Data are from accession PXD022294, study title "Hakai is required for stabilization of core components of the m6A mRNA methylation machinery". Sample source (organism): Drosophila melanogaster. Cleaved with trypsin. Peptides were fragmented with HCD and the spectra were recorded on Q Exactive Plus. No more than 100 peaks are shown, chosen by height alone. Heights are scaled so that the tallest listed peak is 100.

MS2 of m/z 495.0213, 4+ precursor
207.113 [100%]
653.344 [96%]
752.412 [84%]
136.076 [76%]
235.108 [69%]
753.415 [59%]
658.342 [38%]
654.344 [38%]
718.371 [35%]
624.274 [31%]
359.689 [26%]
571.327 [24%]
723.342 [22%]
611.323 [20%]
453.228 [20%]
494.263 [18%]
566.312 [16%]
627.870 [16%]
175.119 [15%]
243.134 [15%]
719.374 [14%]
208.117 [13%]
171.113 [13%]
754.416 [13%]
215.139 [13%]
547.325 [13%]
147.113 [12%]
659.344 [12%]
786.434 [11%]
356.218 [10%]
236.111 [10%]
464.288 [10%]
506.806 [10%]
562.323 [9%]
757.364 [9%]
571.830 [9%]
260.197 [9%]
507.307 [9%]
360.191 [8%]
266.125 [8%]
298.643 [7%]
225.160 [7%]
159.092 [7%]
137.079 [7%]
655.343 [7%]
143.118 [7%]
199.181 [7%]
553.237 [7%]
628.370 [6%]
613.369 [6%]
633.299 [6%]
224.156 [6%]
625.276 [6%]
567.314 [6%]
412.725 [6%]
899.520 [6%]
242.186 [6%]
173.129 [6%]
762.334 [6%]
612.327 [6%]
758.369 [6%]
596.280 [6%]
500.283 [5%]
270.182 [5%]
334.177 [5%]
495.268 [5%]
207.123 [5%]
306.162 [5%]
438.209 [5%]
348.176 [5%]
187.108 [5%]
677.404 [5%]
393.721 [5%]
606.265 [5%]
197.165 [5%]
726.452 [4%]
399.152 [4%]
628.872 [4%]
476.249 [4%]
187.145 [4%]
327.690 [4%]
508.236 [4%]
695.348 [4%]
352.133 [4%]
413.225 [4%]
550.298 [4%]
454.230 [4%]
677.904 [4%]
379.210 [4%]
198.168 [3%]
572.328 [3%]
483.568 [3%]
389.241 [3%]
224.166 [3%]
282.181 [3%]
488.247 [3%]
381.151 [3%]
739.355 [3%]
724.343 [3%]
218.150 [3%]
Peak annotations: [(147.113, "y1"), (242.186, "y2-H2O"), (260.197, "y2"), (356.218, "internal LEL"), (381.151, "internal HQD"), (389.241, "y3"), (393.721, "y7++"), (399.152, "internal PGDE"), (438.209, "b4"), (506.806, "y9++"), (507.307, "y9++ 13C"), (553.237, "b5"), (562.323, "y10-H2O++"), (571.327, "y10++"), (571.830, "y10++ 13C"), (572.328, "y10++ 13C2"), (596.280, "a6"), (606.265, "b6-H2O"), (624.274, "b6"), (625.276, "b6 13C"), (627.870, "y11++"), (628.370, "y11++ 13C"), (628.872, "y11++ 13C2"), (658.342, "y6"), (659.344, "y6 13C"), (677.404, "y12++"), (677.904, "y12++ 13C"), (695.348, "a7"), (723.342, "b7"), (724.343, "b7 13C"), (786.434, "y7"), (899.520, "y8")]
Shortlist:
1) ATHQDAVLELLKPGDEIK (99%)
Mods: none
Monoisotopic mass: 1976.0579 Da
Precursor error: -0.9 ppm
Share of listed intensity explained: 23%
Backbone bonds with an ion: 12 of 17
Order not shown by the fragments: A1-Q4, P13-D15